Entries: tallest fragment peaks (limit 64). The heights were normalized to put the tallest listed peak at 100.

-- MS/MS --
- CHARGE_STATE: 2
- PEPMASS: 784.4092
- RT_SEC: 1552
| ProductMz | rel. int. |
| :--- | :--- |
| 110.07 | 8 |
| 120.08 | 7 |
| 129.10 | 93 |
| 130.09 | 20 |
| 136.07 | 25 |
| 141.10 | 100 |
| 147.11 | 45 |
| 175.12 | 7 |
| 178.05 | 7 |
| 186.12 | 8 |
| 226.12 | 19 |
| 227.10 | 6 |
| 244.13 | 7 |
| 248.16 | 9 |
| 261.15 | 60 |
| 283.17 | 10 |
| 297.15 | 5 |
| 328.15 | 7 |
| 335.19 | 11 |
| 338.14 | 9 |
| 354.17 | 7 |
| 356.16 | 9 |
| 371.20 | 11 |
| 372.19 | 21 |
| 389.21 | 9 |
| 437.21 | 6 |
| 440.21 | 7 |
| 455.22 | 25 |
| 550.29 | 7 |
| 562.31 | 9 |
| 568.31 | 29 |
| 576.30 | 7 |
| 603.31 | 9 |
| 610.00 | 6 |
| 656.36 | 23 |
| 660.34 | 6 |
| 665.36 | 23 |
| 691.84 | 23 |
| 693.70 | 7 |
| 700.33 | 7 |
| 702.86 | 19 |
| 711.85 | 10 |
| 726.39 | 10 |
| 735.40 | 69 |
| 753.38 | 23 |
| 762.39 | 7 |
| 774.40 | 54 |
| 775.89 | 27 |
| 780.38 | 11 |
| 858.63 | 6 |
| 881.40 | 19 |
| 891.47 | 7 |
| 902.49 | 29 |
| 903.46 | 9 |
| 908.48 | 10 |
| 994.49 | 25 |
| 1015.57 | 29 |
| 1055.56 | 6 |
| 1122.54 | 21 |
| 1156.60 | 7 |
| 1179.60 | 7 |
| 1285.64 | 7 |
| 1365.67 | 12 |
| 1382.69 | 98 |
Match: [+57.0215]-KPETFKDYLQNK
Confidence in the match: moderate, 80%
Not ruled out: K[+57.0215]PETFKDYLQNK [very low, 10%]
Protein match: NAD(P)-binding domain-containing protein (PTTT1_LOCUS31397, A0A8J9SAC1); Organism: Phaeodactylum tricornutum
Assignments (top candidate):
y_11	1382.69
y_1-H2O	129.10
y_2	261.15
y_1	147.11
prec-NH3 2+	775.89
Y immonium	136.07
y_5	665.36
y_11 2+	691.84
y_3-NH3	372.19
y_1-NH3	130.09
y_11-NH3	1365.67
y_6	780.38
y_3-H2O	371.20
y_7	908.48
b_2	283.17
y_3	389.21
internal-PETFK	603.31
b_7	903.46
b_1	186.12
y_9	1156.60
y_2-NH3	244.13
y_10	1285.64
b_9	1179.60
F immonium	120.08
b_5	660.34
y_8	1055.56

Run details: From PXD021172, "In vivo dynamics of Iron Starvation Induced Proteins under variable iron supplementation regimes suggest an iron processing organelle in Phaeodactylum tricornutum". The material is from Phaeodactylum tricornutum. Recorded for this sample: material: cells. Proteins were proteolysed with trypsin. Acquisition was done on Q Exactive Plus.